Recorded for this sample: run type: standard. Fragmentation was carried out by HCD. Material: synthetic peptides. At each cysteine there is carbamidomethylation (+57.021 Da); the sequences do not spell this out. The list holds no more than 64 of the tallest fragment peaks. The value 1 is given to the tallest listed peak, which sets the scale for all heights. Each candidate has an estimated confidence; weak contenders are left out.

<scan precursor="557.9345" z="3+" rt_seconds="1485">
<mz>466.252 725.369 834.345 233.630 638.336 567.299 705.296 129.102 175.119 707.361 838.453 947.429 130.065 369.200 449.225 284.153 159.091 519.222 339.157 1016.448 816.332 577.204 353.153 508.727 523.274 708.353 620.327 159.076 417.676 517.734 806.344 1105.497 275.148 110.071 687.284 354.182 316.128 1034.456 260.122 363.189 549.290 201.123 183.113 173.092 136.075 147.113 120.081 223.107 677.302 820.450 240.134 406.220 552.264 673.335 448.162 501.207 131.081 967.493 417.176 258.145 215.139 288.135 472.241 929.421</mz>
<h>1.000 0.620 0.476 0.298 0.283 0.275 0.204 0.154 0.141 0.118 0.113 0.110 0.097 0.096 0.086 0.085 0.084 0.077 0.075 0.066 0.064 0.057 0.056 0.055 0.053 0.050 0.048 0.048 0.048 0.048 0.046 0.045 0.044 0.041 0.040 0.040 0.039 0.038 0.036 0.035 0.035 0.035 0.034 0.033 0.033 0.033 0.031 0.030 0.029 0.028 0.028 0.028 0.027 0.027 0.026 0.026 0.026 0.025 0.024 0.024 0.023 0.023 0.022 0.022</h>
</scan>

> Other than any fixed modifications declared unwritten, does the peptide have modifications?
None.

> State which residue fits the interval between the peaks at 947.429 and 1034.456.
Taking the difference yields 87.027, in agreement with serine (S), residue mass 87.032.

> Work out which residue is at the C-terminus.
That is arginine (R).

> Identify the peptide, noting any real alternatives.
KECTWEISATPGHR (0.99)

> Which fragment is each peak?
{"y1": 175.119, "y3": 369.200, "y4": 466.252, "y4^2": 233.630, "y5": 567.299, "y5^2": 284.153, "y6": 638.336, "y7": 725.369, "y7^2": 363.189, "y8": 838.453, "y9": 967.493, "b2": 258.145, "b4": 519.222, "b5": 705.296, "b5^2": 353.153, "b6": 834.345, "b6^2": 417.676, "b7": 947.429, "b8": 1034.456, "b8^2": 517.734, "b9": 1105.497, "y4-17": 449.225, "y5-18": 549.290, "y5-18^2": 275.148, "y6-18": 620.327, "y7-18": 707.361, "y7-18^2": 354.182, "b2-18": 240.134, "b6-18": 816.332, "b7-18": 929.421, "b8-18": 1016.448, "b8-18^2": 508.727, "a5": 677.302, "a6": 806.344, "prec-17^3": 552.264, "int. SA-28": 131.081, "int. SA": 159.076, "int. AT": 173.092, "int. IS-18": 183.113, "int. IS": 201.123, "int. SAT": 260.122, "int. TW": 288.135, "int. WE": 316.128, "int. TWE": 417.176, "int. CTW": 448.162, "int. ECTW": 577.204, "imm. H": 110.071, "imm. W": 159.091}

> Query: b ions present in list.
b2, b4, b5, b6, b7, b8 and b9.

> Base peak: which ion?
Ion y4 is the peak at m/z 466.252: the last 4 residues (PGHR), charge 1+.

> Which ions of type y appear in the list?
y1, y3, y4, y5, y6, y7, y8 and y9.

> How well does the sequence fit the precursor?
Computed m/z 557.9351, giving -1.1 ppm error.